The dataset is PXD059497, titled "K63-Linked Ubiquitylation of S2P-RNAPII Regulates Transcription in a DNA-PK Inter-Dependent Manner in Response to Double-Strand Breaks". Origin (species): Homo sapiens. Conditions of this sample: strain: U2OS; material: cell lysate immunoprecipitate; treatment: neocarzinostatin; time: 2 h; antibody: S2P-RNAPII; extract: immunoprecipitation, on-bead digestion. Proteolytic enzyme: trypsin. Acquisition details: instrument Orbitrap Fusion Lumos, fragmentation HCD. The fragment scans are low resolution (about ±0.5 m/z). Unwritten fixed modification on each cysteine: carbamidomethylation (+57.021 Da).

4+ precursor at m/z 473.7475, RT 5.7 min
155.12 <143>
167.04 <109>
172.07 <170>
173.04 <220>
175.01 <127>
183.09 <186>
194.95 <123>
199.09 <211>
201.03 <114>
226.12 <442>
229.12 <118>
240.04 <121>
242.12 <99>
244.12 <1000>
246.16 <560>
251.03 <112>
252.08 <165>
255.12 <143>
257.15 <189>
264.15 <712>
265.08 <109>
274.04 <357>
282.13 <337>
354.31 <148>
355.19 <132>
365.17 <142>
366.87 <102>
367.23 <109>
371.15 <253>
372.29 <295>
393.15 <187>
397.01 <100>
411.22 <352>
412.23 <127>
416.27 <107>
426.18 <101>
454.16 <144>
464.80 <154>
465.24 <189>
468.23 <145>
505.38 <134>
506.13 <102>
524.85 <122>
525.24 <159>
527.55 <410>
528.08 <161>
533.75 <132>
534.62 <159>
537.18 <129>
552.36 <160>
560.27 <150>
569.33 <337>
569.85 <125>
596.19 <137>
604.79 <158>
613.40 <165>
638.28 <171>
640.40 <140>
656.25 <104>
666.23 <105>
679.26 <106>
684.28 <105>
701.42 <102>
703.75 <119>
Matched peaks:
mz,ion
244.12,y2
372.29,y3
613.40,y5
533.75,y9(2+)
569.33,y10(2+)
604.79,y11(2+)
274.04,b2
371.15,b3
468.23,b4
684.28,b6
640.40,b12(2+)
226.12,y2-18
537.18,b5-18
666.23,b6-18
246.16,a2
Rank 1: CLPPSEAASDNHLKKPK
Certainty: 99%
PTMs: only the fixed ones | Chemical formula: C81H134N24O26S | Precursor mass error: -0.7 ppm | Explained intensity: 35% | Bond coverage: 9 of 16 | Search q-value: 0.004 | Source protein: Elongin-A (ELOA, Q14241) | Residues: 313-329